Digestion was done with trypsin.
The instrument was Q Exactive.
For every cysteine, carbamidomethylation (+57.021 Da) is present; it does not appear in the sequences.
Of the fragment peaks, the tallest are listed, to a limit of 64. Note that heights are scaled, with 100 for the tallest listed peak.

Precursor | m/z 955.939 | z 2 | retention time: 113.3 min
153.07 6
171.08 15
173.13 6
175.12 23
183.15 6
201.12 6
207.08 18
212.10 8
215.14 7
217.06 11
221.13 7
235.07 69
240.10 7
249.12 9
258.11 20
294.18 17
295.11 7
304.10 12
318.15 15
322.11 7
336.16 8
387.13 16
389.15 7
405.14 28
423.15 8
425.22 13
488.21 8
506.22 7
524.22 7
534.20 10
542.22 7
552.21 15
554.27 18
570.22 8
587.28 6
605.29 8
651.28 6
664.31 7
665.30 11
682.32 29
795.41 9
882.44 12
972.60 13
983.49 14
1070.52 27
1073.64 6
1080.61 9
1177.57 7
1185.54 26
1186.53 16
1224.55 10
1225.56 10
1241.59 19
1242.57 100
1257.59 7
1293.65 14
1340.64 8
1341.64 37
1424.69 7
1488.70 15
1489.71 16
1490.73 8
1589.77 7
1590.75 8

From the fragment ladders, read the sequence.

Precursor m/z = 955.939, charge = 2+, neutral mass = 1909.863 Da.

Stepping through the y ions from the C-terminus, beginning from water plus a proton (19.018):
y2 294.18: +275.16 = possibly F + K
y3 425.22: +131.04 = M
y4 554.27: +129.05 = E
y5 682.32: +128.05 = Q
y6 795.41: +113.09 = L/I
y7 882.44: +87.03 = S
y8 983.49: +101.05 = T
y9 1070.52: +87.03 = S
y10 1185.54: +115.02 = perhaps D
y11 1242.57: +57.03 = G
y12 1341.64: +99.07 = V
y13 1488.70: +147.06 = F
y14 1589.77: +101.07 = T
Last y ion to MH+: 321.10 = a gap, not read here

b-ion series, N-terminus onward, starting at 1.007 (a proton):
b2 235.07: +234.06 = possibly M(+15.99) + S
b3 322.11: +87.04 = S
b4 423.15: +101.04 = T
b5 570.22: +147.07 = F

That gives [234.06 Da]STFVG[115.02 Da]STSLQEM[275.16 Da]; these steps do not settle the rest. Read L as L or I.

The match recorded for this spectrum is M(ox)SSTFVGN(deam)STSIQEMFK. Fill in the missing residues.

234.06 Da is M(ox)S, whose residues add up to 234.067.
115.02 Da is N(deam), whose residues add up to 115.027.
275.16 Da is FK, whose residues add up to 275.163.
Its calculated mass is 1909.844 Da, and the precursor gives 1909.863.

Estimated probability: 98%
Marked peaks:
mz,ion
294.18,y2+ +FK
425.22,y3+ +M
554.27,y4+ +E
682.32,y5+ +Q
795.41,y6+ +I
882.44,y7+ +S
983.49,y8+ +T
1070.52,y9+ +S
1185.54,y10+ +N(deam)
1242.57,y11+ +G
1341.64,y12+ +V
1488.70,y13+ +F
1589.77,y14+ +T
235.07,b2+ +M(ox)S
322.11,b3+ +S
423.15,b4+ +T
570.22,b5+ +F
664.31,y5-H2O+
665.30,y5-NH3+
1224.55,y11-H2O+
1225.56,y11-NH3+
171.08,b2-CH4SO+
217.06,b2-H2O+
258.11,b3-CH4SO+
304.10,b3-H2O+
405.14,b4-H2O+
552.21,b5-H2O+
651.28,b6-H2O+
207.08,a2+
173.13,SI-CO internal
201.12,SI internal
221.13,TF-CO internal
249.12,TF internal
318.15,STF-H2O internal
336.16,STF internal
389.15,QEM internal
1489.71,y13+ isotope